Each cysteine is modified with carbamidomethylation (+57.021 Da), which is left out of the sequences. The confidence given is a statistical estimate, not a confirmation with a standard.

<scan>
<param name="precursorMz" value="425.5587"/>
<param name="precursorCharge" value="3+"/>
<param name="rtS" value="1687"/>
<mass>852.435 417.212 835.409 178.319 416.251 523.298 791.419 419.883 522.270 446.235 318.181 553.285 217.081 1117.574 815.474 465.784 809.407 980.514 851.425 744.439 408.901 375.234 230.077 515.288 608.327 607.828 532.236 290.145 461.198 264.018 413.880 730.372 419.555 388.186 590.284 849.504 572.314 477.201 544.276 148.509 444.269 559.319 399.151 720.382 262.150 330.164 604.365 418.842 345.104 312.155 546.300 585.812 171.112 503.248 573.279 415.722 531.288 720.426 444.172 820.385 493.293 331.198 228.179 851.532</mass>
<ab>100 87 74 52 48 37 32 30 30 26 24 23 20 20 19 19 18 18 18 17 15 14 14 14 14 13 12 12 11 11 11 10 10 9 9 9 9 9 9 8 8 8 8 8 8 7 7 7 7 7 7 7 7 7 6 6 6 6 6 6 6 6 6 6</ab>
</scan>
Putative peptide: DNDVAVVLHHR
Match confidence: very strong
Modifications: none
Formula: C54H87N19O17
Mass error: +1.2 ppm
Explained intensity: 30%
Precursor neutral mass: 1273.654 Da
Stretches of unproven order: L8-H9
Matched peaks: y7^2 = 416.251; y9^2 = 523.298; prec-NH3^3 = 419.883; c10 = 1117.574; z7 = 815.474; y8^2 = 465.784; b8-NH3 = 809.407; c9 = 980.514; z6 = 744.439; b2 = 230.077; z9^2 = 515.288; c5 = 532.236; c4 = 461.198; c7 = 730.372; prec-H2O^3 = 419.555; z10^2 = 572.314; b3 = 345.104; z4 = 546.300; b4 = 444.172; y5^2 = 331.198

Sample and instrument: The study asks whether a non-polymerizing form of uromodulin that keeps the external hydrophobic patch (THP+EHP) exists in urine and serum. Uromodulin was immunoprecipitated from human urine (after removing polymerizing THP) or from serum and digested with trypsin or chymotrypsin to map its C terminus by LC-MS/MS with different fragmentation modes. Experimental condition: organism: Homo sapiens; method: Orbitrap Fusion Lumos, trypsin digest, EThcD. Enzymatic digestion was performed using trypsin. The method of fragmentation was EThcD.